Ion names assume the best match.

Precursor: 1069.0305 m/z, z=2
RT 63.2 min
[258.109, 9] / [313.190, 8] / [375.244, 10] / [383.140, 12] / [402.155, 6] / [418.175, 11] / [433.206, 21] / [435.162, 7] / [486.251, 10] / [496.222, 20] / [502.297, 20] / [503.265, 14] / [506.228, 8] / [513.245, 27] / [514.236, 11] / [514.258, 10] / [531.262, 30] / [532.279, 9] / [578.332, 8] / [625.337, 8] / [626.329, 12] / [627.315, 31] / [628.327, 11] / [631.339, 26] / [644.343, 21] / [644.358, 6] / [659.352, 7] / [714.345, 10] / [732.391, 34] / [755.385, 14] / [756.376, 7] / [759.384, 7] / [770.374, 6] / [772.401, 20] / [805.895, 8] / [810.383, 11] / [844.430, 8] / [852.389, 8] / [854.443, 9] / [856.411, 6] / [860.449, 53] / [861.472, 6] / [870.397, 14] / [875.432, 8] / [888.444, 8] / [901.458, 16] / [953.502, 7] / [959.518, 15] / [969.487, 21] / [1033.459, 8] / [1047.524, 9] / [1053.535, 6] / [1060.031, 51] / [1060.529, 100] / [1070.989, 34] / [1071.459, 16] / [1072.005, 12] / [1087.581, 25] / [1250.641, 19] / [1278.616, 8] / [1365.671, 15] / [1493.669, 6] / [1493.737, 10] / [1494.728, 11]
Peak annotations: y4 = 502.297; y5 +E = 631.339; y6 +T = 732.391; y7 +Q = 860.449; y8 +V = 959.518; y9 +Q = 1087.581; y10 +Y = 1250.641; y11 +D = 1365.671; y12 +Q = 1493.737; y16²⁺ = 969.487; b4 = 418.175; b5 +I = 531.262; b6 +L = 644.343; b7 +Q = 772.401; b5-H2O = 513.245; b5-NH3 = 514.236; b6-H2O = 626.329; b6-NH3 = 627.315; b7-NH3 = 755.385; b8-NH3 = 870.397; b9-NH3 = 1033.459; a5 = 503.265; precursor-H2O²⁺ = 1060.031; precursor-NH3²⁺ = 1060.529; internal-EQ = 258.109; internal-DYQV = 506.228; y12 M+1 = 1494.728
Assignment: QAMSILQDYQVQTEQNIK
How sure: 0.99
Mods: none
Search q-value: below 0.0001
Order taken from the database: Q1-A2, M3-S4, Q15-K18

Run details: The biological source of the sample is Adineta vaga. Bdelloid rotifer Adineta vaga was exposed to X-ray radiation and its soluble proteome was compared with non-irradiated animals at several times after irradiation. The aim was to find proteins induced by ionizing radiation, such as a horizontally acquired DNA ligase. Experimental condition: material: whole animal soluble protein extract. Digestion of the proteins employed trypsin. Run on timsTOF Pro.